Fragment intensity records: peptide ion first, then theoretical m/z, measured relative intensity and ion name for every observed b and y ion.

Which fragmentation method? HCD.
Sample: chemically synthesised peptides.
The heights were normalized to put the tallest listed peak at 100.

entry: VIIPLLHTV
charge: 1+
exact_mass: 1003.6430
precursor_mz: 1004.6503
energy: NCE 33
moz: [679.414, 356.193, 423.297, 536.381, 213.160, 326.244, 786.524, 469.277, 792.498, 649.465, 887.571]
ab: [100, 94, 48, 46, 43, 18, 18, 17, 14, 13, 8]
ann: ["y6", "y3", "b4", "b5", "b2", "b3", "b7", "y4", "y7", "b6", "b8"]

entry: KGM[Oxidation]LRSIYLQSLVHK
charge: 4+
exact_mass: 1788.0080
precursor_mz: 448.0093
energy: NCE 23
moz: [483.266, 539.807, 583.356, 383.240, 554.312, 401.734, 496.324, 603.837, 284.172, 448.598, 647.353, 711.415, 292.182, 147.113, 356.211, 402.894, 248.666, 431.904, 412.753, 360.207, 753.429, 703.895, 192.124, 535.304, 965.524, 550.827, 824.499, 802.460, 1078.608, 345.192]
ab: [100, 87, 65, 25, 19, 18, 17, 15, 13, 12, 11, 11, 11, 6, 5, 4, 4, 4, 2, 2, 2, 2, 1, 1, 1, 1, 1, 1, 1, 1]
ann: ["b8^2+", "b9^2+", "y5", "y3", "y14^3+", "b7^2+", "y4", "b10^2+", "y2", "y11^3+", "b11^2+", "y6", "y5^2+", "y1", "y6^2+", "b10^3+", "y4^2+", "b11^3+", "y7^2+", "b9^3+", "b13^2+", "b12^2+", "y3^2+", "y13^3+", "b8", "y9^2+", "y7", "b7", "b9", "b6^2+"]

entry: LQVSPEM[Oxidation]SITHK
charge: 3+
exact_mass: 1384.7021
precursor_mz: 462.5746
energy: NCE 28
moz: [523.253, 479.737, 572.787, 242.150, 958.466, 147.113, 585.336, 732.371, 1045.498, 341.218, 861.413, 385.219, 431.210, 284.172, 428.250]
ab: [100, 78, 31, 25, 14, 9, 5, 5, 5, 5, 4, 4, 4, 3, 2]
ann: ["y9^2+", "y8^2+", "y10^2+", "b2", "y8", "y1", "y5", "y6", "y9", "b3", "y7", "y3", "y7^2+", "y2", "b4"]

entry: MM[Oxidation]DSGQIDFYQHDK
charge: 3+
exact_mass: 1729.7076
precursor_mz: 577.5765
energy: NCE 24
moz: [726.823, 800.341, 666.222, 952.416, 837.389, 690.321, 279.083, 419.198, 669.310, 476.712, 533.254, 894.333, 625.794, 399.199, 527.257, 1065.500, 262.140, 394.110, 538.164, 779.306, 147.113, 792.808, 1041.402, 481.142, 345.664, 735.295, 597.283]
ab: [100, 59, 42, 32, 26, 25, 22, 22, 21, 14, 13, 12, 12, 11, 11, 10, 9, 6, 4, 4, 4, 4, 3, 3, 2, 2, 2]
ann: ["y12^2+", "y13^2+", "b6", "y7", "y6", "y5", "b2", "y6^2+", "y11^2+", "y7^2+", "y8^2+", "b8", "y10^2+", "y3", "y4", "y8", "y2", "b3", "b5", "b7", "y1", "b13^2+", "b9", "b4", "y5^2+", "b12^2+", "y9^2+"]

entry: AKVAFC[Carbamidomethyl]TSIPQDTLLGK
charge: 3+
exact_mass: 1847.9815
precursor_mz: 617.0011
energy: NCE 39
moz: [871.488, 436.248, 204.134, 646.377, 317.218, 774.436, 531.350, 517.313, 200.139, 865.424, 147.113, 299.208, 430.302, 370.245, 677.344, 778.392, 978.508, 984.572, 740.379, 339.176]
ab: [100, 66, 47, 38, 32, 29, 22, 20, 19, 17, 17, 14, 14, 13, 9, 7, 4, 3, 2, 2]
ann: ["y8", "y8^2+", "y2", "y6", "y3", "y7", "y5", "b5", "b2", "b8", "y1", "b3", "y4", "b4", "b6", "b7", "b9", "y9", "y13^2+", "b6^2+"]

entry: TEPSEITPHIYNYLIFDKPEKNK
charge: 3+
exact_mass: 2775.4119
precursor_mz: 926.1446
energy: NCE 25
moz: [1273.668, 1010.039, 1060.562, 231.098, 1117.104, 1225.142, 1118.620, 657.309, 1005.536, 743.441, 1181.626, 886.449, 758.357, 615.346, 372.224, 544.225, 836.441, 858.468, 261.156, 503.272, 961.512, 328.150, 1231.704, 389.251, 1017.496, 415.182, 147.113, 773.365, 829.907, 1194.592, 1258.639, 559.814, 1671.874, 754.909, 616.356, 1105.552, 892.983]
ab: [100, 68, 59, 56, 33, 16, 14, 13, 13, 13, 12, 10, 10, 9, 8, 8, 6, 6, 5, 4, 3, 3, 3, 3, 3, 3, 3, 3, 3, 2, 2, 2, 2, 2, 2, 2, 2]
ann: ["y21^2+", "y16^2+", "y17^2+", "b2", "y18^2+", "y20^2+", "y9", "b6", "y8", "y6", "y19^2+", "b15^2+", "b7", "y5", "y6^2+", "b5", "y13^2+", "y7", "y2", "y8^2+", "y15^2+", "b3", "y10", "y3", "b17^2+", "b4", "y1", "b13^2+", "b14^2+", "b20^2+", "b21^2+", "y9^2+", "y13", "y12^2+", "y10^2+", "b10", "y14^2+"]

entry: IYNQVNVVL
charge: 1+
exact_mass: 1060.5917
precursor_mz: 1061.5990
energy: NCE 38
moz: [277.155, 391.198, 519.256, 618.325, 231.170, 732.367]
ab: [100, 62, 42, 14, 5, 4]
ann: ["b2", "b3", "b4", "b5", "y2", "b6"]

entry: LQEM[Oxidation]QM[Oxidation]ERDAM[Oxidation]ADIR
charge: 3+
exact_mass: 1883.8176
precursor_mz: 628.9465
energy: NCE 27
moz: [822.345, 288.203, 242.150, 757.823, 799.318, 886.374, 684.306, 620.276, 371.193, 546.759, 482.237, 621.302, 692.340, 175.119, 474.267, 706.286, 518.228, 807.367, 632.768, 597.250, 741.805, 646.286, 539.736, 403.230, 311.155, 793.322]
ab: [100, 65, 37, 18, 13, 10, 10, 7, 6, 4, 3, 3, 3, 2, 2, 2, 1, 1, 1, 1, 1, 1, 1, 1, 1, 1]
ann: ["y13^2+", "y2", "b2", "y12^2+", "b13^2+", "y14^2+", "y11^2+", "y10^2+", "b3", "y9^2+", "y8^2+", "y5", "y6", "y1", "y4", "b11^2+", "b4", "y7", "b10^2+", "b9^2+", "b12^2+", "b5", "b8^2+", "y3", "y5^2+", "b6"]